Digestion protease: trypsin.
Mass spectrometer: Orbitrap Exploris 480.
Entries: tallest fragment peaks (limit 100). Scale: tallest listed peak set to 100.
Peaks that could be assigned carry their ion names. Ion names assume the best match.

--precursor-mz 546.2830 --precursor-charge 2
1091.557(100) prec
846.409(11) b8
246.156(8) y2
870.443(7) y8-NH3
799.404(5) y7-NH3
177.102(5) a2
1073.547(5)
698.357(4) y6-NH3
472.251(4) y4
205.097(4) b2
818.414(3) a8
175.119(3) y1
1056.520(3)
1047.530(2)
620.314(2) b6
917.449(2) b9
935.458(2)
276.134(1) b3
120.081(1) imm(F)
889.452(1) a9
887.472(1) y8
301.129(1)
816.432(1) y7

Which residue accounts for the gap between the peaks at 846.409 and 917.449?
The spacing of 71.040 matches alanine (A), whose residue mass is 71.037.

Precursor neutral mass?
(m/z − 1.00728) × 2 = 1090.551 Da.

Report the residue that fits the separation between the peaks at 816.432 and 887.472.
Subtraction gives 71.040, which matches the residue mass of alanine (A) (71.037).

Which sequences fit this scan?
GFATSRPEAR
Assignment confidence: 99%
Competing matches: none in contention

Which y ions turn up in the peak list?
y1, y2, y4, y7 and y8.

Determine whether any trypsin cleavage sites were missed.
No missed sites.

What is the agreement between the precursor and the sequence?
Theoretical m/z 546.2833; mass error -0.5 ppm.